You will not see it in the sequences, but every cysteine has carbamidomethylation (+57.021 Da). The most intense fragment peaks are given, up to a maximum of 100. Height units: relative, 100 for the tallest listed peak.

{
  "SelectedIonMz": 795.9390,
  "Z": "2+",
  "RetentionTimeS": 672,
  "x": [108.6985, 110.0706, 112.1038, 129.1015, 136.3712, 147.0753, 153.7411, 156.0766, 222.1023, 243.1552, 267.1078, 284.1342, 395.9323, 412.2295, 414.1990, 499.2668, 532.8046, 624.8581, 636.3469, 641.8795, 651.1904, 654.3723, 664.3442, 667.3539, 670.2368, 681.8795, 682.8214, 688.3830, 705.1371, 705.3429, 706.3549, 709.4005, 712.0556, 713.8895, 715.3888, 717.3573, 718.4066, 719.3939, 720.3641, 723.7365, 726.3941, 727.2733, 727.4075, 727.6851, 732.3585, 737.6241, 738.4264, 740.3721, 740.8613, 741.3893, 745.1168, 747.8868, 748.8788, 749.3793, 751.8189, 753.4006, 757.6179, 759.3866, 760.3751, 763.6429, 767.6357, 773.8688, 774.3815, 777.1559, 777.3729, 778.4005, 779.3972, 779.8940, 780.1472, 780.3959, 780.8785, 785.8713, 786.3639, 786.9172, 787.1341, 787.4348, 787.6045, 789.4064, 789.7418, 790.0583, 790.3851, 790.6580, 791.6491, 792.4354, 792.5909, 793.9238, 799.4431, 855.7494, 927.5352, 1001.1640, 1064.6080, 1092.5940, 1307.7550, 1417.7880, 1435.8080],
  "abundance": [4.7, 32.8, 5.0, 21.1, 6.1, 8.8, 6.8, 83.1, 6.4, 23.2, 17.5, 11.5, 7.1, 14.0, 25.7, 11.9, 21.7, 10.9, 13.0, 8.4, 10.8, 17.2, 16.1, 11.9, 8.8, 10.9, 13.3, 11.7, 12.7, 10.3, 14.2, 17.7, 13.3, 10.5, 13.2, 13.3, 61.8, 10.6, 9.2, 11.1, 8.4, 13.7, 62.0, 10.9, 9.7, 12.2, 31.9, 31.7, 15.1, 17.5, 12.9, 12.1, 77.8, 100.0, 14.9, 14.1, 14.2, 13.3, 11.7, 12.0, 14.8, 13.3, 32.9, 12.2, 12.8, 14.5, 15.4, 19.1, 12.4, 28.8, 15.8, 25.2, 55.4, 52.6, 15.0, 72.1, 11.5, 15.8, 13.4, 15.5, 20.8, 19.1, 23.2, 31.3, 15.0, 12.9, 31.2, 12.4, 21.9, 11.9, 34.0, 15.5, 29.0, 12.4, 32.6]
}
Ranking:
1. DLNALHKATKSKQH (confidence 0.99)
PTMs: none
Error: -0.2 ppm
Intensity explained: 34%
Bond coverage: 11 of 13
Source protein: Semenogelin-2 (SEMG2, Q02383)
Protein's organism: Homo sapiens
Neutral mass: 1589.863 Da
What each peak is: 110.0706 imm. H; 156.0766 y1; 267.1078 y2-NH3; 284.1342 y2; 412.2295 y3; 414.1990 b4; 499.2668 y4; 532.8046 y9++; 624.8581 y11++; 636.3469 a6; 654.3723 b12++; 664.3442 b6; 681.8795 y12++; 709.4005 b13-H2O++; 718.4066 b13++; 738.4264 y13++; 787.4348 parent-NH3++; 792.4354 b7; 799.4431 y7; 927.5352 y8; 1064.6080 y9; 1307.7550 b12; 1417.7880 b13-H2O; 1435.8080 b13

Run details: Origin (species): Homo sapiens. Experimental condition: material: sperm; extract: acid-extracted protamines, gel bands of protamine 1 and 2. Peptides were produced with chymotrypsin as the protease. The mass spectrometer was Orbitrap Fusion Lumos.